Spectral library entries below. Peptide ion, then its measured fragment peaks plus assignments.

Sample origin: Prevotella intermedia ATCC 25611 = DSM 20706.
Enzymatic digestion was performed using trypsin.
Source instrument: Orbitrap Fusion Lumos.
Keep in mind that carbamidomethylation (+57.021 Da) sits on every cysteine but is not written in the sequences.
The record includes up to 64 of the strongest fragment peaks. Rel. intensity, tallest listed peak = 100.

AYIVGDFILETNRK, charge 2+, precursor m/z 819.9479
1. [110.07, 4]
2. [120.08, 8] = imm. F
3. [129.10, 11] = y1-H2O
4. [136.08, 27] = imm. Y
5. [147.11, 7] = y1
6. [175.12, 10]
7. [185.16, 12] = internal IV-CO
8. [196.11, 6]
9. [197.13, 4]
10. [199.18, 12] = internal IL-CO
11. [201.12, 4]
12. [207.11, 39] = a2
13. [213.16, 7] = internal IV
14. [224.10, 33]
15. [227.18, 7] = internal IL
16. [235.11, 100] = b2
17. [235.14, 11]
18. [242.15, 7]
19. [272.17, 63]
20. [277.15, 5] = internal YI
21. [303.17, 7]
22. [309.19, 5]
23. [320.12, 6] = internal GDF
24. [337.19, 8]
25. [341.22, 4]
26. [348.19, 52] = b3
27. [376.19, 4] = internal DFI
28. [378.17, 5]
29. [406.21, 6]
30. [421.26, 6]
31. [447.26, 5] = b4
32. [518.30, 13] = y4
33. [545.27, 5]
34. [574.23, 5]
35. [596.82, 11] = y10²⁺
36. [633.34, 6]
37. [646.35, 14] = y11²⁺
38. [647.35, 18] = y5
39. [651.34, 5]
40. [659.34, 12]
41. [702.90, 7] = y12²⁺
42. [704.37, 4]
43. [760.43, 33] = y6
44. [765.43, 5]
45. [802.38, 5]
46. [873.52, 24] = y7
47. [892.49, 4]
48. [921.51, 5]
49. [989.46, 9]
50. [999.54, 8]
51. [1020.58, 33] = y8
52. [1050.56, 4]
53. [1064.54, 12]
54. [1070.58, 6]
55. [1135.61, 19] = y9
56. [1163.61, 9]
57. [1174.63, 4] = y10-H2O
58. [1175.61, 7] = y10-NH3
59. [1192.63, 99] = y10
60. [1274.68, 5] = y11-NH3
61. [1291.70, 73] = y11
62. [1311.67, 12]
63. [1404.79, 15] = y12
64. [1411.73, 7]
Reliability: 99%

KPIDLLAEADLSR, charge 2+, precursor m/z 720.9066
1. [101.11, 6] = a1
2. [110.07, 6]
3. [120.08, 6]
4. [129.10, 34]
5. [130.09, 4]
6. [136.08, 10]
7. [147.11, 6]
8. [158.09, 3] = y1-NH3
9. [165.14, 6]
10. [175.12, 18] = y1
11. [181.13, 3]
12. [183.15, 28] = internal PI-CO
13. [201.12, 4] = internal LS
14. [208.14, 5] = b2-H2O
15. [209.13, 8] = b2-NH3
16. [211.14, 13] = internal PI
17. [215.14, 3]
18. [226.15, 22] = b2
19. [229.12, 5] = internal ID
20. [230.11, 4]
21. [245.12, 4] = y2-NH3
22. [262.15, 5] = y2
23. [304.20, 10]
24. [321.23, 31] = b3-H2O
25. [322.21, 5] = b3-NH3
26. [326.17, 44] = internal PID
27. [339.24, 25] = b3
28. [342.20, 5] = internal IDL
29. [375.23, 47] = y3
30. [411.26, 10]
31. [413.24, 3] = internal DLLA
32. [436.26, 7] = b4-H2O
33. [437.24, 4] = b4-NH3
34. [439.25, 25] = internal PIDL
35. [454.27, 19] = b4
36. [490.26, 7] = y4
37. [524.34, 5]
38. [539.36, 4] = a5
39. [549.34, 3] = b5-H2O
40. [552.34, 7] = internal PIDLL
41. [561.30, 26] = y5
42. [567.35, 19] = b5
43. [623.38, 4] = internal PIDLLA
44. [652.44, 5] = a6
45. [656.86, 19] = y12²⁺
46. [680.43, 17] = b6
47. [690.34, 32] = y6
48. [703.39, 4]
49. [711.90, 54] = p-H2O²⁺
50. [712.40, 58] = p-NH3²⁺
51. [751.47, 6] = b7
52. [761.38, 85] = y7
53. [874.46, 73] = y8
54. [880.51, 5] = b8
55. [951.55, 3] = b9
56. [987.55, 57] = y9
57. [1016.53, 3]
58. [1066.58, 11] = b10
59. [1085.55, 4] = y10-NH3
60. [1102.57, 100] = y10
61. [1115.60, 3]
62. [1215.66, 57] = y11
63. [1294.70, 3] = y12-H2O
64. [1312.71, 84] = y12
Reliability: 99%

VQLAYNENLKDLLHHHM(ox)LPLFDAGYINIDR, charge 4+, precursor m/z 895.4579
1. [110.07, 19] = imm. H
2. [117.10, 26]
3. [120.08, 16] = imm. F
4. [129.10, 18]
5. [136.08, 43] = imm. Y
6. [147.11, 8]
7. [171.15, 6]
8. [175.12, 36] = y1
9. [183.15, 10] = internal LP-CO
10. [194.08, 6]
11. [200.14, 7] = a2
12. [211.11, 32] = b2-NH3
13. [211.14, 9] = internal LP
14. [228.13, 100] = b2
15. [244.09, 8] = internal NE
16. [341.22, 19] = b3
17. [369.22, 10]
18. [412.26, 7] = b4
19. [517.27, 30] = y4
20. [626.32, 8]
21. [630.36, 27] = y5
22. [793.42, 16] = y6
23. [801.46, 7]
24. [835.94, 6]
25. [837.42, 7]
26. [849.94, 7]
27. [850.44, 57] = y7
28. [878.46, 6]
29. [890.11, 6]
30. [891.96, 9]
31. [921.48, 47] = y8
32. [923.46, 20]
33. [964.48, 8] = y16²⁺
34. [966.50, 8]
35. [980.00, 9]
36. [1002.50, 9]
37. [1034.01, 6]
38. [1035.52, 11]
39. [1036.51, 30] = y9
40. [1057.20, 12]
41. [1059.21, 7]
42. [1080.21, 10] = y27³⁺
43. [1080.54, 24] = y18-H2O²⁺
44. [1096.90, 13]
45. [1111.90, 6]
46. [1112.57, 6]
47. [1117.90, 9] = y28³⁺
48. [1118.24, 23] = y28³⁺ M+1
49. [1155.26, 6]
50. [1155.91, 9]
51. [1171.59, 7]
52. [1172.11, 11]
53. [1183.58, 25] = y10
54. [1189.61, 6]
55. [1190.62, 7]
56. [1199.14, 7]
57. [1203.61, 7] = y20²⁺
58. [1216.63, 7]
59. [1282.67, 7]
60. [1296.66, 8] = y11
61. [1393.71, 56] = y12
62. [1506.79, 8] = y13
63. [1589.85, 8]
64. [1590.83, 7]
Reliability: 99%